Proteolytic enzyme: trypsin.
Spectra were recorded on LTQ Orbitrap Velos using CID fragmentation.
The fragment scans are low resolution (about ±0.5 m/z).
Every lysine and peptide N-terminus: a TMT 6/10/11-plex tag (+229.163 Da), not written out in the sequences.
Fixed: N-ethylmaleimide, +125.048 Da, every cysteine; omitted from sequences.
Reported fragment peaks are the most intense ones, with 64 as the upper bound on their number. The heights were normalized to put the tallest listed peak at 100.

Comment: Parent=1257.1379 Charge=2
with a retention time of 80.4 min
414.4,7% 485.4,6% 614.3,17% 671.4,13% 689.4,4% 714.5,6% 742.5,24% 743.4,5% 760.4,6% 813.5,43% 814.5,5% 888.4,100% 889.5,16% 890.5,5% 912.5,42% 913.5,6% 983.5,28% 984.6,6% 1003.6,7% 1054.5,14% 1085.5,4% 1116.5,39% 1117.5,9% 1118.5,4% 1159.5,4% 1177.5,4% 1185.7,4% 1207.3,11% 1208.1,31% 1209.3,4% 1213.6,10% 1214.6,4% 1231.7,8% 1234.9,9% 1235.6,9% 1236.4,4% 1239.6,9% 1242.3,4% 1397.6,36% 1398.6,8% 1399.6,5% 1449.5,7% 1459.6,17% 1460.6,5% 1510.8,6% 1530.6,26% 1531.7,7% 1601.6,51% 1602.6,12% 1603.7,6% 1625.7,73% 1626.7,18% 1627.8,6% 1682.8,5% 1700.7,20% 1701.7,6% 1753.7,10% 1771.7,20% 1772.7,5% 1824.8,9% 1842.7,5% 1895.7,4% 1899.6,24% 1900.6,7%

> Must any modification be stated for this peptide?
No.

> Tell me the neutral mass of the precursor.
Using (m/z − 1.00728) × 2, the mass is 2512.261 Da.

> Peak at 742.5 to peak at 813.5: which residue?
The separation is 71.0, consistent with alanine (A) at residue mass 71.0.

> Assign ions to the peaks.
689.4 [y_6], 760.4 [y_7 +A], 888.4 [y_9 +GA], 1003.6 [y_10 +D], 1116.5 [y_11 +L], 1231.7 [y_12 +D], 1459.6 [y_13 +C], 1530.6 [y_14 +A], 1601.6 [y_15 +A], 1700.7 [y_16 +V], 1771.7 [y_17 +A], 1842.7 [y_18 +A], 1899.6 [y_19 +G], 414.4 [b_2 +LA], 485.4 [b_3 +A], 614.3 [b_4 +E], 671.4 [b_5 +G], 742.5 [b_6 +A], 813.5 [b_7 +A], 912.5 [b_8 +V], 983.5 [b_9 +A], 1054.5 [b_10 +A], 1397.6 [b_12 +CD], 1510.8 [b_13 +L], 1625.7 [b_14 +D], 1682.8 [b_15 +G], 1824.8 [b_17 +AA], 1895.7 [b_18 +A], 1213.6 [y_12-H2O], 714.5 [a_6], 1753.7 [b_16 or y_17-H2O], 743.4 [b_6 13C], 814.5 [b_7 13C], 889.5 [y_9 13C], 913.5 [b_8 13C], 984.6 [b_9 13C], 1117.5 [y_11 13C], 1214.6 [y_12-H2O 13C], 1398.6 [b_12 13C], 1460.6 [y_13 13C], 1531.7 [y_14 13C], 1602.6 [y_15 13C], 1626.7 [b_14 13C], 1701.7 [y_16 13C], 1772.7 [y_17 13C], 1900.6 [y_19 13C]

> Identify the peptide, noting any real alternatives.
LAAEGAAVAACDLDGAAAQDTVR 0.99

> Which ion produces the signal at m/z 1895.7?
m/z 1895.7: b_18, the first 18 residues (LAAEGAAVAACDLDGAAA), charge 1+.

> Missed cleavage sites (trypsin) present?
Zero.